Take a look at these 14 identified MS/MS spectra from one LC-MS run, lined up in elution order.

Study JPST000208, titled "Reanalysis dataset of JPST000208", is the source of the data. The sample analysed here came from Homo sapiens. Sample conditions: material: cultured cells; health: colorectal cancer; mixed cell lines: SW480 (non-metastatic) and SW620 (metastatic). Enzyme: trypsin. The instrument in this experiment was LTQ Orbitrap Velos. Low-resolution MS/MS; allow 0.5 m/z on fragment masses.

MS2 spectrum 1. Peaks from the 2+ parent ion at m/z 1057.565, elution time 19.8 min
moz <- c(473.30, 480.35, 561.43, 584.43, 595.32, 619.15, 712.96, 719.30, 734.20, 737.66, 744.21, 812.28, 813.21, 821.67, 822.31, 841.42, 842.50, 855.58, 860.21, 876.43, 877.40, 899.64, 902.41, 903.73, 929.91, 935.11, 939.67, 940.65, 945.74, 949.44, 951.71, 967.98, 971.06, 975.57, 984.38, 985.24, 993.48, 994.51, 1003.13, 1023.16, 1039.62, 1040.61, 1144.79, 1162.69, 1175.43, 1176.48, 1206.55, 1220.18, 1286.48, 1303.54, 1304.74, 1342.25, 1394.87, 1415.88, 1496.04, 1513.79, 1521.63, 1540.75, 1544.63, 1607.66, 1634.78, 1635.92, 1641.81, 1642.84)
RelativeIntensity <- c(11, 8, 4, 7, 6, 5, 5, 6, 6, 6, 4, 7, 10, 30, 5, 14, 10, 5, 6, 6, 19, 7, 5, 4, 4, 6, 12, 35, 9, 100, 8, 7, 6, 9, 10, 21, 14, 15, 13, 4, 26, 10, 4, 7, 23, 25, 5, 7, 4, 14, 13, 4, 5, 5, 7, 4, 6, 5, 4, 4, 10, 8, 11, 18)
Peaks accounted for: y4 = 480.35 | y10 = 1175.43 | y11 +K = 1303.54 | y13 +LQ = 1544.63 | y14 +P = 1641.81 | y14^2+ = 821.67 | y16^2+ +KQ = 949.44 | b4 = 473.30 | b8 = 939.67 | b13 = 1521.63 | b14 +I = 1634.78 | b17^2+ +YVA = 984.38 | y11-NH3 = 1286.48 | y16-H2O^2+ = 940.65 | b14 M+1 = 1635.92
Possible identities: {"TDKQPLQKPSHC(+57.02)TIYVAK": "near certain"}
Mods: carbamidomethylation on C12
Cleavages seen: 8 of 17
From protein: Leucine--tRNA ligase, cytoplasmic (LARS1, Q9P2J5)

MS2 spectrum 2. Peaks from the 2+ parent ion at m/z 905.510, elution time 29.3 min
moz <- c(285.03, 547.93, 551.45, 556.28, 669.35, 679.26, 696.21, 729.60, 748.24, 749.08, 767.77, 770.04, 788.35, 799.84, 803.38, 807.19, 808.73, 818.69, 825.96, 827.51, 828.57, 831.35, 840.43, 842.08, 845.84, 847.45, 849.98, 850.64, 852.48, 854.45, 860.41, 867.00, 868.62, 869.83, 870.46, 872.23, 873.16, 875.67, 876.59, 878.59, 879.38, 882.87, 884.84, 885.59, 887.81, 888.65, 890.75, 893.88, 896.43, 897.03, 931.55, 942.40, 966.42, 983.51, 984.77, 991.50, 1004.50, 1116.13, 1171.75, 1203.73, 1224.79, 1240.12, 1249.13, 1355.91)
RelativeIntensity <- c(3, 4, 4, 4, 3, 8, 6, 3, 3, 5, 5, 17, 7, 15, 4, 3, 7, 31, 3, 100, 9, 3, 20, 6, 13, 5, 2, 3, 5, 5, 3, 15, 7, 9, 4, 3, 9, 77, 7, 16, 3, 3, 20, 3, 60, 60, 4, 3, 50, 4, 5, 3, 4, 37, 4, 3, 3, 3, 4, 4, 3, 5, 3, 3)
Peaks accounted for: y7 = 827.51 | y8 +D = 942.40 | b6 = 669.35 | b8 +QA = 868.62 | b9 +D = 983.51 | b11 +LQ = 1224.79 | b14^2+ +SAR = 770.04 | b8-H2O = 850.64 | b9-NH3 = 966.42 | a8 = 840.43 | b15^2+ or y15-H2O^2+ = 818.69 | precursor-H2O^2+ = 896.43 | y7 M+1 = 828.57
Possible identities: {"RSVLVNQADLQSARPR": "very likely"}
Mods: none
Cleavages seen: 5 of 15
From protein: Protein naked cuticle homolog 1 (NKD1, Q969G9)

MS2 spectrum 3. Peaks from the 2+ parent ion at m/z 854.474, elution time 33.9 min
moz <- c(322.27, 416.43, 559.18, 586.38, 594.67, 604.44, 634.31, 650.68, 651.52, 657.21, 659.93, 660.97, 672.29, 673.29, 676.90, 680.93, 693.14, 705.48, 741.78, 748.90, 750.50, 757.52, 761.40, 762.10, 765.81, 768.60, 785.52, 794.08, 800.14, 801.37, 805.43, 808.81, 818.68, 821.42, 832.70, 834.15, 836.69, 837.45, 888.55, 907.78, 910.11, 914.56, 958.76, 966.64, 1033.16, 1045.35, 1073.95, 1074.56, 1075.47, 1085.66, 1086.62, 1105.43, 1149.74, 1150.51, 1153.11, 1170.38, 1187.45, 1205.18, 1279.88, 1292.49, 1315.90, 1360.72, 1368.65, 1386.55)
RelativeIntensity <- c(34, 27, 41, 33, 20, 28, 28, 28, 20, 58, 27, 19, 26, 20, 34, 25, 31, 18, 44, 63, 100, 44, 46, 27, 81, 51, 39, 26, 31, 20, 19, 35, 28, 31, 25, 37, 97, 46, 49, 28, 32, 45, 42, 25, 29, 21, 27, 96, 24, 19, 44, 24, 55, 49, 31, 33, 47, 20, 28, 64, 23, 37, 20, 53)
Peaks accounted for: y6 = 657.21 | y7 +K = 785.52 | y8 +E = 914.56 | y9 +C(+57.02) = 1074.56 | y10 +L = 1187.45 | y10^2+ = 594.67 | y12 +AQ = 1386.55 | y13^2+ +I = 750.50 | b6 = 634.31 | b12 = 1292.49 | y12-H2O = 1368.65 | b10-NH3 = 1105.43 | y9 M+1 = 1075.47
Possible identities: {"AHIAQLC(+57.02)EKAGLLQR": "near certain"}
Mods: carbamidomethylation on C7
Cleavages seen: 8 of 14
From protein: Clathrin heavy chain 1 (CLTC, Q00610)

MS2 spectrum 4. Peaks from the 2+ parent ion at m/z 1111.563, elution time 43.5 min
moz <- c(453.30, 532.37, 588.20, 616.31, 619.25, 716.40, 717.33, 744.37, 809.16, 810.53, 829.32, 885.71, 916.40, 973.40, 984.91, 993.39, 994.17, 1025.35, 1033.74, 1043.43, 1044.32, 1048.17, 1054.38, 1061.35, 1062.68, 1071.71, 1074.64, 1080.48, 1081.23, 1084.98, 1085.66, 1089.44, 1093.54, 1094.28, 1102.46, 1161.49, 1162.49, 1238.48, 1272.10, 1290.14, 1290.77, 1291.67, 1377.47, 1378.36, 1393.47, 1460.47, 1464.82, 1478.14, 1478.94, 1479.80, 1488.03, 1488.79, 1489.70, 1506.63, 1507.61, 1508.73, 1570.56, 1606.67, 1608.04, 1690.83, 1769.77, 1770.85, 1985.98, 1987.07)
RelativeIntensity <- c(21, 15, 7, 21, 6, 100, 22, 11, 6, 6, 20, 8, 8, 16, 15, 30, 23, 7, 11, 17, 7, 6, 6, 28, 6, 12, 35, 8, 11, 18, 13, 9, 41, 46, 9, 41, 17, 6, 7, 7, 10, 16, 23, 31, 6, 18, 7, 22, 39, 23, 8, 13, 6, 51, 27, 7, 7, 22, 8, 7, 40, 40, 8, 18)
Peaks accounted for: y4 = 532.37 | y5 +S = 619.25 | y6 +P = 716.40 | y7 +L = 829.32 | y8 +S = 916.40 | y9 +G = 973.40 | y10 +T = 1074.64 | y11 +S = 1161.49 | y12 +E = 1290.77 | y13 +S = 1377.47 | y14 +T = 1478.94 | y15 +K = 1606.67 | y16 +Y = 1769.77 | y18 +TD = 1985.98 | y18^2+ = 993.39 | b4 = 453.30 | b5 +Y = 616.31 | b6 +K = 744.37 | b9 +TSE = 1061.35 | b13 = 1393.47 | b14 +L = 1506.63 | b16 +PS = 1690.83 | b9-H2O = 1043.43 | b14-H2O = 1488.79 | a5 = 588.20 | precursor-H2O^2+ = 1102.46 | y6 M+1 = 717.33 | y11 M+1 = 1162.49 | y14 M+1 = 1479.80 | b14 M+1 = 1507.61 | y16 M+1 = 1770.85
Possible identities: {"HVTDYKTSESTGSLPSPFLR": "near certain"}
Mods: none
Cleavages seen: 14 of 19
From protein: Proteasome assembly chaperone 1 (PSMG1, O95456)

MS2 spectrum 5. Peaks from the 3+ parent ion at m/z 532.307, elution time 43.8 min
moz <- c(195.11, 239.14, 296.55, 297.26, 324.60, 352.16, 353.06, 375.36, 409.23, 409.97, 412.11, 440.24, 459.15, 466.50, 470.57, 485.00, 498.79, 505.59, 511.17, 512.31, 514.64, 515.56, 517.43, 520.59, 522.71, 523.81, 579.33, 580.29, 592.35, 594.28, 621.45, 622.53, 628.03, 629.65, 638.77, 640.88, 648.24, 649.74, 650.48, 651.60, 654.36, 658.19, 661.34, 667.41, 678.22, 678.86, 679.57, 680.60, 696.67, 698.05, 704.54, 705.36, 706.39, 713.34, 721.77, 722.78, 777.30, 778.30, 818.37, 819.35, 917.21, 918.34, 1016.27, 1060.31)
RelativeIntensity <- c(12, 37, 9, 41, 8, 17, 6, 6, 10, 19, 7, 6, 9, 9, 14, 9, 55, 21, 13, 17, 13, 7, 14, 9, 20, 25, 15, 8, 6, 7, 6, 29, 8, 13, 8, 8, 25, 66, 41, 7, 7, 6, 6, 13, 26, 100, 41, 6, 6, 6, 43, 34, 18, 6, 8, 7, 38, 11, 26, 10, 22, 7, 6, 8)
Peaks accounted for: y5 = 579.33 | y6 +A = 650.48 | b5^2+ = 296.55 | b6 +I = 704.54 | b7^2+ +L = 409.23 | y3-H2O = 375.36 | y6 M+1 = 651.60
Possible identities: {"FKDTVILKAGEAFR": "very likely"}
Mods: none
Cleavages seen: 5 of 13
From protein: Titin (TTN, Q8WZ42)

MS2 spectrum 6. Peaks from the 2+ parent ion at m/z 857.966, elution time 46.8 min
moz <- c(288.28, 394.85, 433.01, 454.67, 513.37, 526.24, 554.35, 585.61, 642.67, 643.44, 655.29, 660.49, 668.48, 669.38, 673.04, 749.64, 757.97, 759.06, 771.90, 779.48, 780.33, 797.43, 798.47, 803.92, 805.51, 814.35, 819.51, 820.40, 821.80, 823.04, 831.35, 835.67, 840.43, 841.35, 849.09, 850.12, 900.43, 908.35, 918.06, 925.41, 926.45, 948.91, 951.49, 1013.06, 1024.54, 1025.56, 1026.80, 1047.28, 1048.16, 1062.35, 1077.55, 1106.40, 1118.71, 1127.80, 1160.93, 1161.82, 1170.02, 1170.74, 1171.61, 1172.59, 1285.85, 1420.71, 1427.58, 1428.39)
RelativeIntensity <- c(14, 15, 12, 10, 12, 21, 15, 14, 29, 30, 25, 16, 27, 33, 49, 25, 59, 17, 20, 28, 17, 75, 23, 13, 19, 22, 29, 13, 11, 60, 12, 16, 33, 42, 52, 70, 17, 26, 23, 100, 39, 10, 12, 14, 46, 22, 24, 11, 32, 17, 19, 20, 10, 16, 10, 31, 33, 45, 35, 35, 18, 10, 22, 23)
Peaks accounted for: y2 +LR = 288.28 | y4 +HE = 554.35 | y5 +N = 668.48 | y6 +E = 797.43 | y7 +K = 925.41 | y8 +V = 1024.54 | y9 +F = 1171.61 | y12^2+ +TEL = 757.97 | b10 = 1161.82 | b12 +HE = 1427.58 | y6-H2O = 779.48 | b5-H2O = 526.24 | b8-H2O = 900.43 | precursor-H2O^2+ = 849.09 | y6-H2O M+1 = 780.33 | y6 M+1 = 798.47 | y7 M+1 = 926.45 | y8 M+1 = 1025.56 | b12 M+1 = 1428.39
Possible identities: {"SLTELFVKENHELR": "near certain"}
Mods: none
Cleavages seen: 8 of 13
From protein: CCA tRNA nucleotidyltransferase 1, mitochondrial (TRNT1, Q96Q11)

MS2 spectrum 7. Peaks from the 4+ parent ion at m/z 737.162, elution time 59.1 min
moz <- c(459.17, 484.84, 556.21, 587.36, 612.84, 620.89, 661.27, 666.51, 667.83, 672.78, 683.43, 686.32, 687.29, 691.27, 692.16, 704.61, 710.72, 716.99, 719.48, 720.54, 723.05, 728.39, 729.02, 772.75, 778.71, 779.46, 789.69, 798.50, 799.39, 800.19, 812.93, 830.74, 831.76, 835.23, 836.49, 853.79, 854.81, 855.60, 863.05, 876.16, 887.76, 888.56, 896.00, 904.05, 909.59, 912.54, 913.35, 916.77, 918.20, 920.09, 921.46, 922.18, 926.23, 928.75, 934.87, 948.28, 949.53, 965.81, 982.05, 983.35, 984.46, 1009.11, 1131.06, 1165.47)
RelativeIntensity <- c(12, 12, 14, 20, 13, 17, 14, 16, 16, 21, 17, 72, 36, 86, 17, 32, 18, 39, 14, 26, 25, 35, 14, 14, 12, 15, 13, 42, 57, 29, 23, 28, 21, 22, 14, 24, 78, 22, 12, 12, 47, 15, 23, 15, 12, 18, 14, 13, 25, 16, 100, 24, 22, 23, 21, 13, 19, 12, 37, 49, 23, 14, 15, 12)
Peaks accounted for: y4 = 459.17 | y5 +Q = 587.36 | y6 +V = 686.32 | y7 +L = 799.39 | y8 +L = 912.54 | y9 +A = 983.35 | y14^2+ = 798.50 | y18^3+ = 704.61 | y22^3+ = 854.81 | y23^3+ +V = 887.76 | y24^3+ +T = 921.46 | b16^2+ = 918.20 | b17^2+ +K = 982.05 | y6 M+1 = 687.29 | y9 M+1 = 984.46
Possible identities: {"ALTVAHELLC(+57.02)NKPEEEKALLVQVVNK": "near certain"}
Mods: carbamidomethylation on C10
Cleavages seen: 12 of 25
From protein: CCAAT/enhancer-binding protein zeta (CEBPZ, Q03701)

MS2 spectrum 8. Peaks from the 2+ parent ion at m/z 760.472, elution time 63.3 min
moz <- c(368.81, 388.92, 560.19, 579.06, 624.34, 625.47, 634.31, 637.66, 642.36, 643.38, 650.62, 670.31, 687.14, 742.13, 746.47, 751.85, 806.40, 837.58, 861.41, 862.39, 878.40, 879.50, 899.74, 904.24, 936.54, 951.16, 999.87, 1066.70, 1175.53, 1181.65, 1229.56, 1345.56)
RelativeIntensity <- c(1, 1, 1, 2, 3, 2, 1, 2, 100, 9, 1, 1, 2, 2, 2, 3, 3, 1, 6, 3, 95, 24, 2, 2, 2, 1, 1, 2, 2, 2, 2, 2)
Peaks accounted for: y6 = 642.36 | b8 = 878.40 | y6-H2O = 624.34 | b8-NH3 = 861.41 | y6 M+1 = 643.38 | b8-NH3 M+1 = 862.39 | b8 M+1 = 879.50
Possible identities: {"RLGPLLLDPSLAVR": "very likely"}
Mods: none
Cleavages seen: 1 of 13
From protein: HEAT repeat-containing protein 3 (HEATR3, Q7Z4Q2)

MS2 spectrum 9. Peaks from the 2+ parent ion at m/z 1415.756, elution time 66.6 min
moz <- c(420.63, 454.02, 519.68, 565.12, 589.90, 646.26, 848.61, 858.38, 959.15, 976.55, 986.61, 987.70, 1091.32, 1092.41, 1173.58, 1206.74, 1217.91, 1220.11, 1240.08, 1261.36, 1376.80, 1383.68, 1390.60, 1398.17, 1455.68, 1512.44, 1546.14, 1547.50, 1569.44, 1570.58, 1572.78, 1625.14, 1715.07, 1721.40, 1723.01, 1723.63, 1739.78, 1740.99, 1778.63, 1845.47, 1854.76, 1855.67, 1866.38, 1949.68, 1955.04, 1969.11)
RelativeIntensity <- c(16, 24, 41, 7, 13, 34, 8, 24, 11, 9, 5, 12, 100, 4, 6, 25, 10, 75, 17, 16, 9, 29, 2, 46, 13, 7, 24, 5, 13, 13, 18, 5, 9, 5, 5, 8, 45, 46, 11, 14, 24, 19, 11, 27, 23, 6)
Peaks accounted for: y8 = 858.38 | y10 +GA = 986.61 | y15 = 1455.68 | y17 +GG = 1569.44 | y19 +GI = 1739.78 | y20 +D = 1854.76 | b5 = 565.12 | b9 = 976.55 | b10 +D = 1091.32 | b12 +GI = 1261.36 | y19-NH3 = 1723.01 | b21-H2O = 1955.04 | b10 M+1 = 1092.41 | y17 M+1 = 1570.58 | y20 M+1 = 1855.67
Possible identities: {"GHKEIINAIDGIGGLGIGEGAPEIVTGSR": "very likely"}
Mods: none
Cleavages seen: 7 of 28
From protein: Dynein axonemal assembly factor 10 (DNAAF10, Q96MX6)

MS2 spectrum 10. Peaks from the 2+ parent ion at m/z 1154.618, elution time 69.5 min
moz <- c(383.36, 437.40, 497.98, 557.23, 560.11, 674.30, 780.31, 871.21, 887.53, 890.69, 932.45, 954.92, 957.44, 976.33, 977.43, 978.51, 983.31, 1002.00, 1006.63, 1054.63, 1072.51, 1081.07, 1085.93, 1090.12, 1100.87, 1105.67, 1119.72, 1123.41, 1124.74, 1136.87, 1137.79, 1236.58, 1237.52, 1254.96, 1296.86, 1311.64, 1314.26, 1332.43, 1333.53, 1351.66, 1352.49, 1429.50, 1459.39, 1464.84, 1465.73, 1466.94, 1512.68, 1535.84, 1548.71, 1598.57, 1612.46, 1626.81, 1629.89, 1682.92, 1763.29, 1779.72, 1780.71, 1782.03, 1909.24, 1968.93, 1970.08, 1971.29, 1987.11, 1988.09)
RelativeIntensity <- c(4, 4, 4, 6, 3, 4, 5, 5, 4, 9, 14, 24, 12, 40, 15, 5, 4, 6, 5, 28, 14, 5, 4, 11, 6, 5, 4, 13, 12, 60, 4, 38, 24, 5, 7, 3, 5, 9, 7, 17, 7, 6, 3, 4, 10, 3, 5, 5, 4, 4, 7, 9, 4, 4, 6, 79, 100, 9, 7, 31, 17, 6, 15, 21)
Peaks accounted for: y6 = 780.31 | y8 +PV = 976.33 | y9 +F = 1123.41 | y10 +I = 1236.58 | y11 +D = 1351.66 | y12 +I = 1464.84 | y13 +A = 1535.84 | y14 +F = 1682.92 | y15 +P = 1779.72 | y15^2+ = 890.69 | y16^2+ +K = 954.92 | y19^2+ +ATV = 1090.12 | b9 = 957.44 | b10 +D = 1072.51 | b12 +IF = 1332.43 | b13 +P = 1429.50 | b15 +VT = 1629.89 | b18 +NKD = 1987.11 | y19-H2O^2+ = 1081.07 | b18-H2O = 1968.93 | y18^2+ or b10-H2O = 1054.63 | y8 M+1 = 977.43 | y10 M+1 = 1237.52 | y11 M+1 = 1352.49 | y15 M+1 = 1780.71 | b18-H2O M+1 = 1970.08 | b18 M+1 = 1988.09
Possible identities: {"EATVKPFAIDIFPVTNKDFR": "very likely"}
Mods: none
Cleavages seen: 14 of 19
From protein: Inactive C-alpha-formylglycine-generating enzyme 2 (SUMF2, Q8NBJ7)

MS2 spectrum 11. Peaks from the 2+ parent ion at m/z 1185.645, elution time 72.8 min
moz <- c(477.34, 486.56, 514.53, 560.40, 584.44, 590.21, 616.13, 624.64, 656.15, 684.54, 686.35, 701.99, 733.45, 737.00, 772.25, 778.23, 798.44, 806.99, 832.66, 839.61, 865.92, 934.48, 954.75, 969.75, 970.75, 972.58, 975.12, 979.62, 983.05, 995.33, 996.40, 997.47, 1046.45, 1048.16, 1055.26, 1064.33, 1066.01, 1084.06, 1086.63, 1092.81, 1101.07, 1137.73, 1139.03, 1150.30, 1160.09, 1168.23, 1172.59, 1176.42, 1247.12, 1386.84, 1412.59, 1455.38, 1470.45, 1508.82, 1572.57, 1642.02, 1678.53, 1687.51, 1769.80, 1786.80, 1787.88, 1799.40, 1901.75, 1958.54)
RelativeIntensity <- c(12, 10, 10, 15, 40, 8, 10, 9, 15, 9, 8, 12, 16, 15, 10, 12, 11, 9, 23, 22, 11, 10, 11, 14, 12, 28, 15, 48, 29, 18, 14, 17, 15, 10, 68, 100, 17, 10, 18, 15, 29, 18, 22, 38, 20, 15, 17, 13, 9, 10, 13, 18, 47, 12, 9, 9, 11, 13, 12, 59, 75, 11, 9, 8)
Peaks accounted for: y6 = 584.44 | y13 = 1412.59 | y14 +C(+57.02) = 1572.57 | b8 = 798.44 | b11 +C(+57.02)TL = 1172.59 | b16 = 1786.80 | b20^2+ = 1064.33 | b16-NH3 = 1769.80 | b20-H2O^2+ = 1055.26 | precursor-H2O^2+ = 1176.42 | b16 M+1 = 1787.88
Possible identities: {"GLKDGTILC(+57.02)TLMNKLQPGSVPK": "very likely"}
Mods: carbamidomethylation on C9
Cleavages seen: 5 of 21
From protein: Calponin-2 (CNN2, Q99439)

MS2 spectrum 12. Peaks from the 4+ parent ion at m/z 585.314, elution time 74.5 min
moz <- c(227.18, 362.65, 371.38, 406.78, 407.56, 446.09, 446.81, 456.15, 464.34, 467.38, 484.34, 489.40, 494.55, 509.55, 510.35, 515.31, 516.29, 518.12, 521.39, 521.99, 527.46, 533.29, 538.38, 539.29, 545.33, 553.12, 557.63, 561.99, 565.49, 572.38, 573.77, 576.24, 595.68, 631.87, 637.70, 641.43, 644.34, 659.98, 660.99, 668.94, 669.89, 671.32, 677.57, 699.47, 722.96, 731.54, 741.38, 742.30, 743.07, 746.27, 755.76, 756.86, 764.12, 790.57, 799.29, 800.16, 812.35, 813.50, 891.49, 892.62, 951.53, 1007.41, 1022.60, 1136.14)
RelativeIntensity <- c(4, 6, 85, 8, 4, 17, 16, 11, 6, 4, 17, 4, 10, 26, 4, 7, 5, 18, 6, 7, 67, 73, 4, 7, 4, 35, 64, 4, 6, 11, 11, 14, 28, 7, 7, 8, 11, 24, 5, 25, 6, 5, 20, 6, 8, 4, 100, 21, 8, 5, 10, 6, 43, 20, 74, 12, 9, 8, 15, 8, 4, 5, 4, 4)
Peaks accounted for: y6 = 731.54 | y13^2+ = 764.12 | y14^2+ +A = 799.29 | y14^3+ = 533.29 | y16^3+ +DA = 595.68 | b4 = 456.15 | b7 +VDA = 741.38 | b7^2+ = 371.38 | b8 +A = 812.35 | y14-H2O^2+ = 790.57 | b5-NH3 = 538.38 | b9-H2O = 891.49 | b7 M+1 = 742.30
Possible identities: {"LNVEVDAAPTVDLNRVLNETR": "very likely"}
Mods: none
Cleavages seen: 5 of 20
From protein: Keratin, type I cuticular Ha1 (KRT31, Q15323)

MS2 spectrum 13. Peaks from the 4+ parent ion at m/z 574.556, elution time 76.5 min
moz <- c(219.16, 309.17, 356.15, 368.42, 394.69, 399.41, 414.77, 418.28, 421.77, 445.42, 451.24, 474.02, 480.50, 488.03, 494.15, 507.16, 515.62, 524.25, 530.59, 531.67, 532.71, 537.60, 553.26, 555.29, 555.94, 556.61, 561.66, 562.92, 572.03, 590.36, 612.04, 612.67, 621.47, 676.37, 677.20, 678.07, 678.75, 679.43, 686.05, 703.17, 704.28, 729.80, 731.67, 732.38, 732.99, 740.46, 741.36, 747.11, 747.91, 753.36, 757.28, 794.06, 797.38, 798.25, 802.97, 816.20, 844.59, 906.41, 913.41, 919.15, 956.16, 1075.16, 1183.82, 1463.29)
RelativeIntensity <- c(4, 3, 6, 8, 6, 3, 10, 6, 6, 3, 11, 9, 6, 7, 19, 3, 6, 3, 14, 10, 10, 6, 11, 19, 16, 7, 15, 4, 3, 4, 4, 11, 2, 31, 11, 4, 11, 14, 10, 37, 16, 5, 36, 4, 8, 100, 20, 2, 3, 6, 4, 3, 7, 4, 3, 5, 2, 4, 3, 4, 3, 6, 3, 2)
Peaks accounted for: y6 = 731.67 | y8^2+ +SQ = 474.02 | y9^2+ +Y = 555.29 | y11^2+ +EI = 676.37 | y11^3+ = 451.24 | y12^2+ +Q = 740.46 | y12^3+ = 494.15 | y17^3+ = 678.75 | b5 = 590.36 | b6 +I = 703.17 | b7 +I = 816.20 | b18^2+ = 1075.16 | y14-H2O^2+ = 844.59 | b6 M+1 = 704.28
Possible identities: {"NM(+15.99)AEQIIQEIYSQIQSKKK": "near certain"}
Mods: oxidation on M2
Cleavages seen: 9 of 18
From protein: Transketolase (TKT, P29401)

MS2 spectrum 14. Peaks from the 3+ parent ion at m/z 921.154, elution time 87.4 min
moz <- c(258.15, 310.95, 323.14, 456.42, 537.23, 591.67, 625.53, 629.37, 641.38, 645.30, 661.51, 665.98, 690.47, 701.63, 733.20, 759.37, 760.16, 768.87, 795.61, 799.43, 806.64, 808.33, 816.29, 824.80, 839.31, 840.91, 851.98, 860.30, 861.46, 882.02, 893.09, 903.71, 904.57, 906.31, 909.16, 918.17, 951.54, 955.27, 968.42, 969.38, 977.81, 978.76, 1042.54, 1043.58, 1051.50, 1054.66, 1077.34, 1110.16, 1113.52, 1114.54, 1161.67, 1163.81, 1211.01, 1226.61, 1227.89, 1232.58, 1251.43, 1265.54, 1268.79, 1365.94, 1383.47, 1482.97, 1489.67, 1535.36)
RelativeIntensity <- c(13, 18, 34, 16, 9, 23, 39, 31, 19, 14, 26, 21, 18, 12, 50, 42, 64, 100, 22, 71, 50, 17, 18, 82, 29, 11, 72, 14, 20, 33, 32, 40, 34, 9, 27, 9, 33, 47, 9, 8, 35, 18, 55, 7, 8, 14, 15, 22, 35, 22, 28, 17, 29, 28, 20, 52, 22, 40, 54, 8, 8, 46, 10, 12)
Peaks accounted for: y6 = 661.51 | y7 +F = 808.33 | y8 +F = 955.27 | y9 +S = 1042.54 | y10 +A = 1113.52 | y11 +L = 1226.61 | y23^2+ = 1211.01 | y24^2+ +D = 1268.79 | b11 = 1163.81 | b13^2+ +SE = 690.47 | b15^2+ +GV = 768.87 | b16^2+ +L = 824.80 | b17^2+ +A = 860.30 | b18^2+ +S = 903.71 | b19^2+ +F = 977.81 | b20^2+ +F = 1051.50 | b3-H2O = 323.14 | b12-H2O = 1232.58 | b15-H2O^2+ = 759.37 | b19-H2O^2+ = 968.42 | y9 M+1 = 1043.58 | y10 M+1 = 1114.54
Possible identities: {"KPDPNIKNNAASEGVLASFFNSLLSK": "very likely"}
Mods: none
Cleavages seen: 10 of 25
From protein: Cytoplasmic dynein 1 light intermediate chain 2 (DYNC1LI2, O43237)